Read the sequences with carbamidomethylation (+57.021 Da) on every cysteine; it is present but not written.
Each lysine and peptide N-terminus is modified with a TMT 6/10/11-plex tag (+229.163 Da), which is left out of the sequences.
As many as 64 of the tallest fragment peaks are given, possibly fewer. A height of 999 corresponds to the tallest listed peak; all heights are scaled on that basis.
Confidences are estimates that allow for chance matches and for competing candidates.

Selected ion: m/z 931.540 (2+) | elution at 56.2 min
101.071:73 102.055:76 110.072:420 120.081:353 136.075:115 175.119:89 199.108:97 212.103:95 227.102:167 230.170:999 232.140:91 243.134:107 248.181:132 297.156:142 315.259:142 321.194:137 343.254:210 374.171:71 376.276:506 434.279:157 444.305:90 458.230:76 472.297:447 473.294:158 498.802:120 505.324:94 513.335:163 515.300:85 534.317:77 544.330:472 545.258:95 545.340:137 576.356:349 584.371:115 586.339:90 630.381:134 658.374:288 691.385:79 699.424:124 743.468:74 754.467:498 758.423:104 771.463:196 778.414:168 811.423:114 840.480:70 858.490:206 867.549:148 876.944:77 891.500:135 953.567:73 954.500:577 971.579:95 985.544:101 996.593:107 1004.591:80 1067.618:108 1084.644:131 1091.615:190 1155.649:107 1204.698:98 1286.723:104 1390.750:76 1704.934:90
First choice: LEWLSLLSDAEK, 99%
Modifications: only the fixed ones; Share of listed intensity explained: 44%; Precursor neutral mass: 1861.065 Da
Matched peaks: {"102.055": "Imm-E", "230.170": "intact tag", "315.259": "a1", "343.254": "b1", "376.276": "y1", "444.305": "a2", "472.297": "b2", "505.324": "y2", "576.356": "y3", "630.381": "a3", "658.374": "b3", "691.385": "y4", "743.468": "a4", "771.463": "b4", "778.414": "y5", "840.480": "b5-H2O", "858.490": "b5", "891.500": "y6", "953.567": "b6-H2O", "971.579": "b6", "1004.591": "y7", "1091.615": "y8", "1204.698": "y9", "1286.723": "b9"}

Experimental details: Origin (species): Homo sapiens. Synovial tissue lysed in SDT buffer (SDS, Tris, DTT), trypsin digestion, TMT labelling, high pH reversed-phase fractionation into fractions, LC-MS/MS on Q Exactive. Sample details: run type: fraction series; material: synovial tissue; mixed groups: rheumatoid arthritis pools and osteoarthritis pools; extract: high pH reversed-phase peptide fraction. Protein digestion was performed with trypsin. Fragmentation by HCD; spectra measured on Q Exactive.